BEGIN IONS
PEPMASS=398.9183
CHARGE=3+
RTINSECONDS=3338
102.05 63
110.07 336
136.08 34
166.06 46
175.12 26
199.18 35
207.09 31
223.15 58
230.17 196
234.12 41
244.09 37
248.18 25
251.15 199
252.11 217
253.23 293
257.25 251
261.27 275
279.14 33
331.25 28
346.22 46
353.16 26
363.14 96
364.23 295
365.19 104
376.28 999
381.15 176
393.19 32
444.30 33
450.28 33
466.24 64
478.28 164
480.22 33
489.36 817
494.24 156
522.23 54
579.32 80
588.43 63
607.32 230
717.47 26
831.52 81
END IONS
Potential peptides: {"ILHNEVLK(tmt)": 0.90, "IHLNEVLK(tmt)": 0.05}
Calculated monoisotopic mass: 1193.7335 Da
Error: -0.4 ppm
Bond coverage: 5 of 7
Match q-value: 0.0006
Residues whose order the peaks leave open: I1-H3
Identified fragments, assuming the first:
imm E	102.05
imm H	110.07
a2	199.18
internal-LH-CO	223.15
cleaved tag	230.17
internal-NE	244.09
internal-LH	251.15
internal-HN	252.11
b3-H2O	346.22
internal-HNE-H2O	363.14
b3	364.23
internal-LHN	365.19
y1	376.28
internal-HNE	381.15
a4	450.28
b4	478.28
internal-HNEV	480.22
y2	489.36
internal-LHNE	494.24
a5	579.32
y3	588.43
b5	607.32
y4	717.47
y5	831.52

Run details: Sample species: Mytilus galloprovincialis. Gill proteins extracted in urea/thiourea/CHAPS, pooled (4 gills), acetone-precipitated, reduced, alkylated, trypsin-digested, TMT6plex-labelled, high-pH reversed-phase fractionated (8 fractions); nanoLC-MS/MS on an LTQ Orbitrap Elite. Enzymatic digestion was performed using trypsin. The data come from LTQ Orbitrap Elite.